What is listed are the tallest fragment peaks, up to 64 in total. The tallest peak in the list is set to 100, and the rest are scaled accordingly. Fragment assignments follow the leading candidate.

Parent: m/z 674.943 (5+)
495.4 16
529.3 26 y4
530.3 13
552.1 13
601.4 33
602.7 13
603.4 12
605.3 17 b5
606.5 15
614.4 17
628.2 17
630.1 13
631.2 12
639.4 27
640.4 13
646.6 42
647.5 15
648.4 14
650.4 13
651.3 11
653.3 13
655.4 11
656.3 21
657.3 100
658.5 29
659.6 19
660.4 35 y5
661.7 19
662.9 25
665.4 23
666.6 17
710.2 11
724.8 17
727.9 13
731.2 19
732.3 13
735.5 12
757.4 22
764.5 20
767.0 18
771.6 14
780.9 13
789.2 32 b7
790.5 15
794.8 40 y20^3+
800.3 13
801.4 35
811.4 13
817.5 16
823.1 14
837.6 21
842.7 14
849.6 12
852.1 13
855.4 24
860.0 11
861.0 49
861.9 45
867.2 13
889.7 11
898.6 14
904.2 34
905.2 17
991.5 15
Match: RAFDDAIAELDTLNEESYKDSTLIMQLLR
How sure: highly likely
Modifications: none; Formula: C146H236N38O51S; Share of listed intensity explained: 11%; Residues whose order the peaks leave open: R1-D5, A6-I7, A8-E9, L10-I24, Q26-R29

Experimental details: Sample source (organism): Magallana gigas. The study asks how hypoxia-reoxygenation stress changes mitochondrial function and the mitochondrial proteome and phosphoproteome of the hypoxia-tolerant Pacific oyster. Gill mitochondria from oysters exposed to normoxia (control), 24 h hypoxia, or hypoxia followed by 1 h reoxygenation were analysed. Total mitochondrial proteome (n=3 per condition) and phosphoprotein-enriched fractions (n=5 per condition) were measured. Proteolytic enzyme: trypsin. MS2 resolution: low (0.5 m/z tolerance).